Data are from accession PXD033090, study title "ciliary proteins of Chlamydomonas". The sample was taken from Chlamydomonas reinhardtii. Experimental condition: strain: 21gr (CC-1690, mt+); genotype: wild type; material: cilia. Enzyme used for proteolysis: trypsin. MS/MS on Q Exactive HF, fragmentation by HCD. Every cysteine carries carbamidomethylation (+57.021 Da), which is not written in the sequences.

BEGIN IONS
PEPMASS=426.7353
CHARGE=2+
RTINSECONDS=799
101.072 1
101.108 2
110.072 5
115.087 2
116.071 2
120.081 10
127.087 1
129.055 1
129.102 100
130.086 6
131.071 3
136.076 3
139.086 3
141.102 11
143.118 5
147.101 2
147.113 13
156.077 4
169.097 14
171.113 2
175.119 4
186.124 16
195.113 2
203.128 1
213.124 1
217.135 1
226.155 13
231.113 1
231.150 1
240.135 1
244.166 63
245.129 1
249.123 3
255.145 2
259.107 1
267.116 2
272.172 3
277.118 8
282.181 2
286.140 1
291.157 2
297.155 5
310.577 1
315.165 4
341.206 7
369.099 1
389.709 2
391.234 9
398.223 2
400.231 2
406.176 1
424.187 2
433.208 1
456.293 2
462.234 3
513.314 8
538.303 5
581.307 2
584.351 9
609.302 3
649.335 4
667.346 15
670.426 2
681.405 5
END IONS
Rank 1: GKEFFPK
Confidence: almost certain, 99%
Other candidates: none found
Chemical formula: C42H61N9O10
Error: +2.2 ppm
Explained intensity: 74%
Backbone bonds with an ion: 6 of 6
Source protein: Nucleoside diphosphate kinase 6 (CHLRE_16g654300v5, Q69B19)
Residues: 57-63
Residues whose order the peaks leave open: none
Fragment ions: 147.113 -> y1, 244.166 -> y2, 391.234 -> y3, 538.303 -> y4, 667.346 -> y5, 398.223 -> y6^2, 186.124 -> b2, 315.165 -> b3, 462.234 -> b4, 609.302 -> b5, 129.102 -> y1-H2O, 130.086 -> y1-NH3, 226.155 -> y2-H2O, 649.335 -> y5-H2O, 389.709 -> y6-NH3^2, 169.097 -> b2-NH3, 297.155 -> b3-H2O, 581.307 -> a5, 217.135 -> FP-CO internal, 245.129 -> FP internal, 249.123 -> EF-CO internal, 259.107 -> EF-H2O internal, 277.118 -> EF internal, 406.176 -> EFF-H2O internal, 424.187 -> EFF internal, 101.108 -> Imm-K, 120.081 -> Imm-F
Further peaks fit a co-eluting peptide: VAPAIQPR (2+, m/z 426.26): 171.113 -> b2, 175.119 -> y1, 272.172 -> y2, 400.231 -> y3, 513.314 -> y4, 584.351 -> y5, 681.405 -> y6